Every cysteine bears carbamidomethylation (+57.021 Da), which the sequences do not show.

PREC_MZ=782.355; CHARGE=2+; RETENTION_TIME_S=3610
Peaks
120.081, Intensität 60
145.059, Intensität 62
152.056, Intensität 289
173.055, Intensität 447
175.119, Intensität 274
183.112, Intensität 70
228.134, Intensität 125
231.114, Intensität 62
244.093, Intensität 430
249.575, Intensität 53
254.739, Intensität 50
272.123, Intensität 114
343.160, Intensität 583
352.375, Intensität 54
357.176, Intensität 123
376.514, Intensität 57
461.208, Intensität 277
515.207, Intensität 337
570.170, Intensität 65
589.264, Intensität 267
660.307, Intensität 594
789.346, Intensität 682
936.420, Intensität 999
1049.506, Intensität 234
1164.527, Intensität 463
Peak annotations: 175.119 (y1 +R), 461.208 (y4 +GND), 589.264 (y5 +Q), 660.307 (y6 +A), 789.346 (y7 +E), 936.420 (y8 +F), 1049.506 (y9 +L), 1164.527 (y10 +D), 173.055 (b1 +[Carbamyl]-E), 272.123 (b2 +V), 515.207 (b4 +QD), 145.059 (a1), 228.134 (internal-VQ), 244.093 (internal-QD), 343.160 (internal-VQD), 357.176 (internal-QDL), 120.081 (imm(F))
Best hit: [Carbamyl]-EVQDLFEAQGNDR
Est. probability: 0.90
Other contenders: none in contention
Modified residues: carbamylation on the N-terminus
Calculated mass: 1562.6961 Da
Intensity explained: 90%
From protein: Protein unc-45 homolog A (UNC45A, Q9H3U1)
Protein positions: 807-819
Organism: Homo sapiens
Measured neutral mass: 1562.695 Da

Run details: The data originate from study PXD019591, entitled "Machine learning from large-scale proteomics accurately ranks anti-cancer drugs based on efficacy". Sample organism: Homo sapiens. Protein digestion was performed with trypsin. Instrument for these spectra: Q Exactive Plus.